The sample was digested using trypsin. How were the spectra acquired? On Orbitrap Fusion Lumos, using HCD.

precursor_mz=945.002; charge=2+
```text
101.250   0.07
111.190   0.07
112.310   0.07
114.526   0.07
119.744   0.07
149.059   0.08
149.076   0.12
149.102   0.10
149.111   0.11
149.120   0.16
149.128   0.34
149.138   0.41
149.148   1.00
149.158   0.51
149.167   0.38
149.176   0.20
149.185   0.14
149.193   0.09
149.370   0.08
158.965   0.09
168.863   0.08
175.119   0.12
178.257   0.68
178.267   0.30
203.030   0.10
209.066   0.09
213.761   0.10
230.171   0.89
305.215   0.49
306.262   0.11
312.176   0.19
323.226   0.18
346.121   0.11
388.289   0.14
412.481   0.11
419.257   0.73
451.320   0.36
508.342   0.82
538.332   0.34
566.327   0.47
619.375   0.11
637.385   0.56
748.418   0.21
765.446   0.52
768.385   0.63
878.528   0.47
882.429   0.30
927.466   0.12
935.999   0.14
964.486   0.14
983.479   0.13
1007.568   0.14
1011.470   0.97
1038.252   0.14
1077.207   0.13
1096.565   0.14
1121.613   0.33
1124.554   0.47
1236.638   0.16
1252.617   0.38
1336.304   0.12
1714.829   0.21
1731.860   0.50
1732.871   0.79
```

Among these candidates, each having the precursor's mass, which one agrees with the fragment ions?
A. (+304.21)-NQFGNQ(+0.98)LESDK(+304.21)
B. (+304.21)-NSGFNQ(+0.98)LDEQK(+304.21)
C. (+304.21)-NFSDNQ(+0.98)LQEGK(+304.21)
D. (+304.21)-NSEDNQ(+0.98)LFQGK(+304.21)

The peptide is (+304.21)-NFSDNQ(+0.98)LQEGK(+304.21) (C). The b and y ions that match come to 3 for A, 2 for B, 15 for C and 3 for D.

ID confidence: 0.99
Ions assigned: b6 1011.470; y2 508.342; b1 419.257; b4 768.385; y3 637.385; y4 765.446; tag ion 305.215; b7 1124.554; b2 566.327; y5 878.528; b8 1252.617; y1 451.320; a2 538.332; y7 1121.613; b5 882.429; y4-17 748.418; y8 1236.638; y6 1007.568; precursor-18(2+) 935.999; a7 1096.565; a6 983.479; y3-18 619.375